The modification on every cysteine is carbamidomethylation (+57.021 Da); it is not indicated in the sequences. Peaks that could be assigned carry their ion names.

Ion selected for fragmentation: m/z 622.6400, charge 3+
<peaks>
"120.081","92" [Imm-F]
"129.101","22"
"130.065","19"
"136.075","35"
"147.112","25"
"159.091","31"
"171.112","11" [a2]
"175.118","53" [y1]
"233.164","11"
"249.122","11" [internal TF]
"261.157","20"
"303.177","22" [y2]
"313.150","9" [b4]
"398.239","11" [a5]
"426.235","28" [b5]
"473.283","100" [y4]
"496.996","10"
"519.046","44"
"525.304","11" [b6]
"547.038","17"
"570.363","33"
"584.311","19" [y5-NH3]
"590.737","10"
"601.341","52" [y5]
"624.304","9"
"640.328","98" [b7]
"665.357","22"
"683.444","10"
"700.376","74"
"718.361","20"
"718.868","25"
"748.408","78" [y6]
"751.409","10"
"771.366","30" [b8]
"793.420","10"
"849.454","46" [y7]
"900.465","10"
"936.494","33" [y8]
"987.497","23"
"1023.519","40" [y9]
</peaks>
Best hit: PTGGIVDMASSTFQGIQR picked at isotope +1
Confidence: 90%
Theoretical neutral mass: 1863.9149 Da
Intensity explained: 60%
Protein match: Intermembrane lipid transfer protein VPS13C (VPS13C, Q709C8)

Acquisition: The sample was taken from Homo sapiens. Protease for the digest: trypsin. For these spectra the fragmentation method was HCD.